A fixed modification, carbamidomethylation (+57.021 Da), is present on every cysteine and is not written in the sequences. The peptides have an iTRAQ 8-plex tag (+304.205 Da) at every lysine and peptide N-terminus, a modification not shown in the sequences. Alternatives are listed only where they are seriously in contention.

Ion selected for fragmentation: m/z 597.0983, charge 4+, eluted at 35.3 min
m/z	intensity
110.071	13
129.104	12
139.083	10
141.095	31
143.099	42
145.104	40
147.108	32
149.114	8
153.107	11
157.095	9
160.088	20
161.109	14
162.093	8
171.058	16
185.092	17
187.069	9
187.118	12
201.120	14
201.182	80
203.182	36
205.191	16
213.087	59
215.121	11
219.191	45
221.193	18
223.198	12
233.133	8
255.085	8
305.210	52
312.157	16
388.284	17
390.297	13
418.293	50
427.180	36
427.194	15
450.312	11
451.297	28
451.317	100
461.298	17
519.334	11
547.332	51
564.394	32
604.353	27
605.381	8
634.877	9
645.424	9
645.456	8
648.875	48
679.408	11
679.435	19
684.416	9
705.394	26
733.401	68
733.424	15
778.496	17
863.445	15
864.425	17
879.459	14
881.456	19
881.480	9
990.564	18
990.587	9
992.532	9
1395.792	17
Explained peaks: 451.32 [y1 +K], 564.39 [y2 +I], 679.44 [y3 +D], 778.50 [y4 +V], 990.59 [y6 +PD], 418.29 [b1 +I], 547.33 [b2 +E], 604.35 [b3 +G], 733.40 [b4 +E], 648.88 [b6^2+ +MK], 1395.79 [b7 +V], 390.30 [a1], 312.16 [int VPD], 427.18 [int PDVD], 305.21 [whole tag]
Match: IEGEMKVPDVDIK, probability 99%
Mods: only the fixed ones
Calculated monoisotopic mass: 2384.3753 Da
Precursor mass error: -4.7 ppm
Share of listed intensity explained: 38%
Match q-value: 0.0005
Organism: Mus musculus
Residues the ladder does not order: M5-K6, P8-D9

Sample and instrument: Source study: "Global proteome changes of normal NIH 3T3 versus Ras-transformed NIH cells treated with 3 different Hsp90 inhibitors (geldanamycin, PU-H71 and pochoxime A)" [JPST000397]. The sample was obtained from Mus musculus. The sample: material: cultured fibroblast cells; time: 24 h treatment; medium: DMEM with 10% fetal bovine serum; mixed in run: normal NIH-3T3 and Ras-transformed NIH-3T3 cells treated with vehicle (DMSO), geldanamycin, PU-H71 or pochoxime A. The digest was prepared with trypsin. Instrument used: TripleTOF 5600.